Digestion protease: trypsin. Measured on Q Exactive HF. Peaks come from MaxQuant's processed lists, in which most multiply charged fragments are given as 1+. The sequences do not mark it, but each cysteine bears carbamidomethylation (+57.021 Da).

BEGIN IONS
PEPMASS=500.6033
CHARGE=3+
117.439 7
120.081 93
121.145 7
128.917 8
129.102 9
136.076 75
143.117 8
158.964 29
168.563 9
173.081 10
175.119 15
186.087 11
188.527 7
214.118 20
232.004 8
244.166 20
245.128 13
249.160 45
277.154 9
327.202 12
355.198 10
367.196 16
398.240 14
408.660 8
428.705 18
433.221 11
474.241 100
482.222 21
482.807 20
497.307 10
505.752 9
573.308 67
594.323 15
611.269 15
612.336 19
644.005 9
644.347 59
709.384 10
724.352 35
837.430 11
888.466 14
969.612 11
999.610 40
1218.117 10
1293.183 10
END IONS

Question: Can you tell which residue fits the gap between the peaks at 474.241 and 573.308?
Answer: With a residue mass of 99.068, valine (V) matches the gap of 99.067.

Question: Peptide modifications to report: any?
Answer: Negative.

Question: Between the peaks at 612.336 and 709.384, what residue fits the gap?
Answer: With a residue mass of 97.053, proline (P) matches the gap of 97.048.

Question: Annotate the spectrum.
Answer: 175.119 = y1 +R | 474.241 = y4 +GQN | 573.308 = y5 +V | 644.347 = y6 +A | 888.466 = y8 +PF | 214.118 = b2 +VN | 327.202 = b3 +L | 398.240 = b4 +A | 497.307 = b5 +V | 612.336 = b6 +D | 709.384 = b7 +P | 594.323 = b6-H2O | 186.087 = internal GQ | 245.128 = internal PF | 120.081 = imm F

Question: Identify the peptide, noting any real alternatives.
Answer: VNLAVDPFAVGQNR [99%]

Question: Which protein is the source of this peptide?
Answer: Copper resistance protein CopC/CopD (NVIE_014310, A0A060HR63), residues 506 to 519.

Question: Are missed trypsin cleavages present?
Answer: Count: 0.